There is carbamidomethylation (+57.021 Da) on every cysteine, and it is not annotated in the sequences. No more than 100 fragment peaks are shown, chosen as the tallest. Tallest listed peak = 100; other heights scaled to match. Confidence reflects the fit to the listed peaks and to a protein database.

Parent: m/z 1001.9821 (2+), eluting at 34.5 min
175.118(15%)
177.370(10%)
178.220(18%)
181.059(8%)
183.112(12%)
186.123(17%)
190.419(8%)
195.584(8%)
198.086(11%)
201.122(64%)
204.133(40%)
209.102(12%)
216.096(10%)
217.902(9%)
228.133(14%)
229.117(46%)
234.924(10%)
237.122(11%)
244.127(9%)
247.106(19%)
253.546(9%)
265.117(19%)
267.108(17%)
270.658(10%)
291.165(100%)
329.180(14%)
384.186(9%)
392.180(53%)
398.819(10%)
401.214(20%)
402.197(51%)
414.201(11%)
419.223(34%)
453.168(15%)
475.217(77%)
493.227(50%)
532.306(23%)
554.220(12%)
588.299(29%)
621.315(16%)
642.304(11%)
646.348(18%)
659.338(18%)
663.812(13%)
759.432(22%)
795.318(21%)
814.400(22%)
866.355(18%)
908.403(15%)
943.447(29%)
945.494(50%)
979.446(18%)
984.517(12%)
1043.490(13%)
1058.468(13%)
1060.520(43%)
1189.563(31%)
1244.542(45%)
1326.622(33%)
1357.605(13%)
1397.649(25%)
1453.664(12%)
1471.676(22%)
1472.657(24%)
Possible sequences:
* DLYTIAHEN[Deamidated]GELNLQSGK (confidence 0.99)
Modified residues: deamidation on N9 | Elemental formula: C86H135N23O32 | Calculated mass: 2001.9643 Da | Mass error: -7.3 ppm | Share of listed intensity explained: 77% | Precursor neutral mass: 2001.950 Da
What each peak is: 186.123 is y2-18; 198.086 is int. QS-18; 201.122 is a2; 204.133 is y2; 209.102 is int. AH; 216.096 is int. QS; 228.133 is int. LN; 229.117 is b2; 237.122 is int. YT-28; 247.106 is int. YT-18; 265.117 is int. YT; 267.108 is int. HE; 291.165 is y3; 329.180 is int. LQS; 392.180 is b3; 401.214 is y4-18; 402.197 is y4-17; 419.223 is y4; 453.168 is int. AHEN[Deamidated]; 475.217 is b4-18; 493.227 is b4; 532.306 is y5; 588.299 is b5-18; 646.348 is y6; 659.338 is b6-18; 663.812 is y12^2+; 759.432 is y7; 814.400 is b7; 943.447 is b8; 945.494 is y9; 1043.490 is y10-17; 1058.468 is b9; 1060.520 is y10; 1189.563 is y11; 1244.542 is b11; 1326.622 is y12; 1397.649 is y13; 1453.664 is b13-18

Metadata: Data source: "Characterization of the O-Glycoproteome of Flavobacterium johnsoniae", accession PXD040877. Source organism: Flavobacterium johnsoniae UW101. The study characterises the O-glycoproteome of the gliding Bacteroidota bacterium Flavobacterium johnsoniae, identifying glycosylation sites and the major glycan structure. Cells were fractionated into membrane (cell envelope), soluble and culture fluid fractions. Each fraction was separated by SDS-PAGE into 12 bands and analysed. Digest: trypsin. The experiment used Orbitrap Fusion Lumos as its mass spectrometer.